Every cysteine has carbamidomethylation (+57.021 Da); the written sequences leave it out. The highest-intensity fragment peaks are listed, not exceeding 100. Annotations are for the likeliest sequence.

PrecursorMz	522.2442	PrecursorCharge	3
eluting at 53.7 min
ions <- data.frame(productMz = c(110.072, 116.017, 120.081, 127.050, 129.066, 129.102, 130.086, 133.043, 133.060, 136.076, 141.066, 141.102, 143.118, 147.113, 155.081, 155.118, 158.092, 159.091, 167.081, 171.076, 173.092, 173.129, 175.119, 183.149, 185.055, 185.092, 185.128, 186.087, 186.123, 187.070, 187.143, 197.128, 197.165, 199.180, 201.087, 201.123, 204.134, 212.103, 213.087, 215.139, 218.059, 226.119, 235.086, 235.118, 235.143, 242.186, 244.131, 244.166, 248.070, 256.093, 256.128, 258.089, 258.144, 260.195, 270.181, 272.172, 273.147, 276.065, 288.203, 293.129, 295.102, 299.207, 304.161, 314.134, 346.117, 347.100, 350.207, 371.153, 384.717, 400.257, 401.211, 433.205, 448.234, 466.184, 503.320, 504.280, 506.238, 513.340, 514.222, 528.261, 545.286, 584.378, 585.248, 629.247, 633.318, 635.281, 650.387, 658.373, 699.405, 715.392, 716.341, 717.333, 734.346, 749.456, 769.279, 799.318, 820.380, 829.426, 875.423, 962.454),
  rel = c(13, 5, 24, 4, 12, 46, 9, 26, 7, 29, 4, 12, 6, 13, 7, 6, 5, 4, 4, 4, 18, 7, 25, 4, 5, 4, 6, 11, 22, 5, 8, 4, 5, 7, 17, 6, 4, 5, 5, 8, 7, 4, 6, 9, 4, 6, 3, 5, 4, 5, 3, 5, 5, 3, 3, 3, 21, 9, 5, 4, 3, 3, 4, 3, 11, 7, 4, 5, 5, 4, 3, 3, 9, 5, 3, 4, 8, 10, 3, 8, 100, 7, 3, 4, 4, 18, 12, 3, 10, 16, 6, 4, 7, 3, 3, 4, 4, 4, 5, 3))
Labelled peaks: 175.119 = y1 +R, 288.203 = y2 +L, 448.234 = y3 +C, 545.286 = y4 +P, 273.147 = y4(2+), 658.373 = y5 +L, 715.392 = y6 +G, 875.423 = y7 +C, 962.454 = y8 +S, 201.087 = b2 +AE, 158.092 = y1-NH3, 528.261 = y4-NH3, 585.248 = b6-H2O, 173.092 = a2, 133.043 = Imm-C(cam)
Ranked matches:
1. AEETTASCGLPCLR (0.90)
Modified residues: only the fixed ones | Theoretical neutral mass: 1563.7021 Da | Protein: Signal peptide, CUB and EGF-like domain-containing protein 3 (SCUBE3, Q8IX30) | Precursor neutral mass: 1563.711 Da | Order taken from the database: A1-E2, E3-A6

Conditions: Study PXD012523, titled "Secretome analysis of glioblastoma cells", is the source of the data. The sample analysed here came from Homo sapiens. Conditions of this sample: strain: LN308 glioblastoma cell line; material: conditioned medium (secretome); medium: serum-free DMEM; extract: ethanol-precipitated proteins, tryptic digest. The peptides come from proteins digested with trypsin. Fragment spectra were generated by HCD and measured on Q Exactive.